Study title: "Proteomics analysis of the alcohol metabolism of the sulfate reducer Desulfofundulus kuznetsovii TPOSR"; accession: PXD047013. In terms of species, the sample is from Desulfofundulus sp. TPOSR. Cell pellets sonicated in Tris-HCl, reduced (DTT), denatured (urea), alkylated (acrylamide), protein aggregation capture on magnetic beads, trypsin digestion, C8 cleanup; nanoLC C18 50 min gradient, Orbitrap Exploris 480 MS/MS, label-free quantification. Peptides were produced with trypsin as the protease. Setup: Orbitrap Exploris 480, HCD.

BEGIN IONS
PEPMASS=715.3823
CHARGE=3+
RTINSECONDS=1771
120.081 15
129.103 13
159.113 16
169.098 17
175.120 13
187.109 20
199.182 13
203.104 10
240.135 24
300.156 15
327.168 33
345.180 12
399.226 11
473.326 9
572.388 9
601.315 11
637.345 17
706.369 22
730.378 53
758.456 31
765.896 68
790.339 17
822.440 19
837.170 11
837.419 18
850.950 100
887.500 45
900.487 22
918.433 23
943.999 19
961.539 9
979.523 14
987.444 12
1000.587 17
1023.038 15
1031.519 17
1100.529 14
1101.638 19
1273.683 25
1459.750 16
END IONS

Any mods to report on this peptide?
No, none to report.

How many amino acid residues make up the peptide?
22 residues.

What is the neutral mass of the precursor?
Subtract 1.00728 from the m/z and multiply the result by 3: 2143.125 Da.

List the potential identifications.
VSASVGLAGEGDTIEGEVAKVR (very strong, 99%)

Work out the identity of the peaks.
159.113 [a2]; 169.098 [b2-H2O]; 175.120 [y1]; 187.109 [b2]; 240.135 [b3-H2O]; 300.156 [int. IEG]; 327.168 [b4-H2O]; 345.180 [b4]; 473.326 [y4]; 572.388 [y5]; 637.345 [y12 2+]; 730.378 [y14 2+]; 758.456 [y7]; 765.896 [y15 2+]; 822.440 [y16 2+]; 850.950 [y17 2+]; 887.500 [y8]; 900.487 [y18 2+]; 943.999 [y19 2+]; 979.523 [y20 2+]; 1000.587 [y9]; 1023.038 [y21 2+]; 1101.638 [y10]; 1273.683 [y12]; 1459.750 [y14]

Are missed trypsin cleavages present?
n = 1; after K20.